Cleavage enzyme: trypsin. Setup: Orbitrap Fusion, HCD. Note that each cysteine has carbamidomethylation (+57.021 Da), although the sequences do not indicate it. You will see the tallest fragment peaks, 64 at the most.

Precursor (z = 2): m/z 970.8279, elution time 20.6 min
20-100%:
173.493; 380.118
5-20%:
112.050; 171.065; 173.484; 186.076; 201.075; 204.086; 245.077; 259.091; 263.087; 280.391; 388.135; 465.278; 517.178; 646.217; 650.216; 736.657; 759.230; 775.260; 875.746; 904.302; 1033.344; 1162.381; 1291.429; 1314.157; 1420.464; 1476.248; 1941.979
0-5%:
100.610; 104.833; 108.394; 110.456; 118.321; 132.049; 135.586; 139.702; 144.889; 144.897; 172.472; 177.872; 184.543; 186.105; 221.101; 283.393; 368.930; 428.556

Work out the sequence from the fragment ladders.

A neutral mass of 1939.641 Da follows from the precursor at m/z 970.8279 with charge 2+.

b ladder as read from the N-terminus, with a proton (1.007) as the base:
b2 259.091: +258.084 = a gap consistent with E + E
b3 388.135: +129.044 = E
b4 517.178: +129.043 = E
b5 646.217: +129.039 = E
b6 775.260: +129.043 = E
b7 904.302: +129.042 = E
b8 1033.344: +129.042 = E
b9 1162.381: +129.037 = E
b10 1291.429: +129.048 = E
b11 1420.464: +129.035 = E
(MH+ - H2O) less the final b ion: 502.17 = a stretch that the mass alone does not identify

What the steps support is <gap 258.084>EEEEEEEEE<gap 502.17>; they leave the rest open.

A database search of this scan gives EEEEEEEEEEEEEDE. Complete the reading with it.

EE weighs 258.085, for the gap of 258.084.
EEDE weighs 502.155, for the gap of 502.17.
Peptide mass: 1939.634 Da (calculated).

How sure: very strong, 99%
Peak assignments: 775.260 (b6) | 904.302 (b7) | 388.135 (b3) | 1033.344 (b8) | 263.087 (y2) | 1291.429 (b10) | 1162.381 (b9) | 259.091 (b2) | 517.178 (b4) | 646.217 (b5) | 1420.464 (b11) | 245.077 (y2-18) | 650.216 (y5)